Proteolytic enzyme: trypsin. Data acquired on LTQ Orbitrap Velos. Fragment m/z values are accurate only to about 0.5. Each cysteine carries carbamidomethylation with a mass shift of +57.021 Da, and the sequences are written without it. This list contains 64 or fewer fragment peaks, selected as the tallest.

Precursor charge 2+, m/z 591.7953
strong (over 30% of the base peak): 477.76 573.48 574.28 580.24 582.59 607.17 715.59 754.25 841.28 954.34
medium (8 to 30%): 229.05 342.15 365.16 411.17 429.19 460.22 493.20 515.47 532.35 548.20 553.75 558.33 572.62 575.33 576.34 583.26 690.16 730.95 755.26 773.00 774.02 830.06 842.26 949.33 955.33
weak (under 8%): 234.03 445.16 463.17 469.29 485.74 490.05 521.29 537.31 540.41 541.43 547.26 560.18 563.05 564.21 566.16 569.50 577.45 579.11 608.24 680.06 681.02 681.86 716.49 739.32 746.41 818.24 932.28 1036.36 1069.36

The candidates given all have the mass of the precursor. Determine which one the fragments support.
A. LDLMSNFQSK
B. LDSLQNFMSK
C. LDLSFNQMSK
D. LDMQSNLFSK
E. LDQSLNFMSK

The answer is C, LDLSFNQMSK. b and y ions matched in the spectrum: 10 for A, 11 for B, 17 for C, 9 for D and 10 for E.

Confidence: 0.99
Explained peaks: 841.28 y7, 582.59 precursor-18^2, 477.76 y8^2, 754.25 y6, 954.34 y8, 607.17 y5, 842.26 y7 M+1, 955.33 y8 M+1, 755.26 y6 M+1, 576.34 b5, 429.19 b4, 342.15 b3, 229.05 b2, 365.16 y3, 411.17 b4-18, 558.33 b5-18, 949.33 b8, 493.20 y4, 548.20 a5, 690.16 b6, 818.24 b7, 234.03 y2, 608.24 y5 M+1, 1069.36 y9, 1036.36 b9, 577.45 b5 M+1, 932.28 b8-17